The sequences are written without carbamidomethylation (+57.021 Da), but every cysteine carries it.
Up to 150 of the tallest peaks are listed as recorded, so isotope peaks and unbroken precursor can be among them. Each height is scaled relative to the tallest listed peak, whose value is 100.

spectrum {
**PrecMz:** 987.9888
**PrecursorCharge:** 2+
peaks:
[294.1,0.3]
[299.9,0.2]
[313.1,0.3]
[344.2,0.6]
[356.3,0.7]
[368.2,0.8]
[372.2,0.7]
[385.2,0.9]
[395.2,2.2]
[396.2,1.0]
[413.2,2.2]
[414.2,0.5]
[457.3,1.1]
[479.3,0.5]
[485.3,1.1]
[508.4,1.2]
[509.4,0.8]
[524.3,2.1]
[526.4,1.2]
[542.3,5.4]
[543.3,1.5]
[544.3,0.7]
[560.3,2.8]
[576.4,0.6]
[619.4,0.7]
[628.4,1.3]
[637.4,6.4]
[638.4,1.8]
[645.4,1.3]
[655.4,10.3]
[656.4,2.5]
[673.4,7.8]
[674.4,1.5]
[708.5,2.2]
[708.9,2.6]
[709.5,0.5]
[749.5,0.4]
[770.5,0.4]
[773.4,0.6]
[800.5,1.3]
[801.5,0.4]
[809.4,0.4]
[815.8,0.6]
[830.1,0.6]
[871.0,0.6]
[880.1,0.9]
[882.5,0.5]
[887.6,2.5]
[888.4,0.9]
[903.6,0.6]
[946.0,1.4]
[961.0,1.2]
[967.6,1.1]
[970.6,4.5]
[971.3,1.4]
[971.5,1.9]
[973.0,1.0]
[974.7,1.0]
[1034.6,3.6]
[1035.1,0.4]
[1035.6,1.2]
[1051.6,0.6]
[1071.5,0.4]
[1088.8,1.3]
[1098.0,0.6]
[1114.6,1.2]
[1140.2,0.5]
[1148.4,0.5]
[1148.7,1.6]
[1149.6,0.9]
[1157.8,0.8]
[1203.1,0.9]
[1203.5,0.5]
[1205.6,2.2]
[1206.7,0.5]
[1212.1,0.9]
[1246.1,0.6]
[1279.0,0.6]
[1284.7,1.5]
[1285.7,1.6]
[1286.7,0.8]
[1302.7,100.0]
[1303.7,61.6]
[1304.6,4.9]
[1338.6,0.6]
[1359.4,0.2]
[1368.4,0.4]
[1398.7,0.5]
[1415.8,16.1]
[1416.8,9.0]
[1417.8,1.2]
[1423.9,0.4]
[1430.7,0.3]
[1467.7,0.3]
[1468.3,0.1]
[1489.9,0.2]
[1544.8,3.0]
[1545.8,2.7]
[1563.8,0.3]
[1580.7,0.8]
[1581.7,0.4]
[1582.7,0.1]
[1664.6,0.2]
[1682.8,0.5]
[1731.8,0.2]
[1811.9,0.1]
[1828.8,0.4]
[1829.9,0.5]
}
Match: ESTLELPGNFSYELTFK
Match confidence: confident
Monoisotopic mass: 1973.9622 Da
Intensity explained: 78%
Bond coverage: 8 of 16
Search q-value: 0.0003
Precursor neutral mass: 1973.963 Da
Stretches of unproven order: E1-L4, G8-N9, S11-Y12, E13-L14, T15-K17
Interpreted peaks: 1302.7 y11; 1303.7 y11 M+1; 1415.8 y12; 655.4 b6-H2O; 1416.8 y12 M+1; 673.4 b6; 637.4 y5; 542.3 b5-H2O; 1034.6 y8; 1544.8 y13; 560.3 b5; 1545.8 y13 M+1; 656.4 b6-H2O M+1; 887.6 y7; 708.5 y12(2+); 395.2 y3; 413.2 b4-H2O; 1205.6 y10; 638.4 y5 M+1; 674.4 b6 M+1; 543.3 b5-H2O M+1; 888.4 y7 M+1; 414.2 b4-H2O M+1; 1206.7 y10 M+1

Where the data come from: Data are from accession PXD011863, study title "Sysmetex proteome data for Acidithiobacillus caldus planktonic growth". Species of origin: Acidithiobacillus caldus. Sample details: material: planktonic cells. Digested with trypsin. The measurements were made on LTQ Orbitrap Elite. The fragment scans are low resolution (about ±0.5 m/z).